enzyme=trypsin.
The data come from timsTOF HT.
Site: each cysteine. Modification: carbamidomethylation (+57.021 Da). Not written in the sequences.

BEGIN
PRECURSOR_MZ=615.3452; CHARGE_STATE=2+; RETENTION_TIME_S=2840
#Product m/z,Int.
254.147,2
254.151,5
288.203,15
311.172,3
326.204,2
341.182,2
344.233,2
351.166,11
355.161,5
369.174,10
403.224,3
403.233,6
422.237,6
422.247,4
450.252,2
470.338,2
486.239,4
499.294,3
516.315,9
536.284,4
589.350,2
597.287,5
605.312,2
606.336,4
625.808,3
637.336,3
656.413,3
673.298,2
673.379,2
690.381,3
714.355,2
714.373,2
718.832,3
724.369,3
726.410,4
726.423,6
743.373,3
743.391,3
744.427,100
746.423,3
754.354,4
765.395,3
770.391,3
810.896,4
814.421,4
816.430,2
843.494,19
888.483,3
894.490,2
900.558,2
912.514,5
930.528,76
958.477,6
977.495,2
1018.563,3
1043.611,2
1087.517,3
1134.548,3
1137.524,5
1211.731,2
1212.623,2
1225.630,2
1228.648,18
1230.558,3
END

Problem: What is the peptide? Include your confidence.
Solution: EGISVEVIDLR [99%]

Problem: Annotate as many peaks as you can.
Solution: 744.427 is y6, 930.528 is y8, 843.494 is y7, 288.203 is y2, 369.174 is b4-H2O, 516.315 is y4, 403.233 is y3, 597.287 is b6-H2O, 912.514 is y8-H2O, 726.410 is y6-H2O, 422.247 is y7^2, 606.336 is precursor-H2O^2, 499.294 is y4-NH3, 714.373 is b7, 1043.611 is y9

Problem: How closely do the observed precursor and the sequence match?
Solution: Theoretical m/z = 615.3404, thus error = +7.7 ppm.

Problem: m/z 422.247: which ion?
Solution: Peak m/z 422.247 -> y7^2: the last 7 residues (VEVIDLR), charge 2+.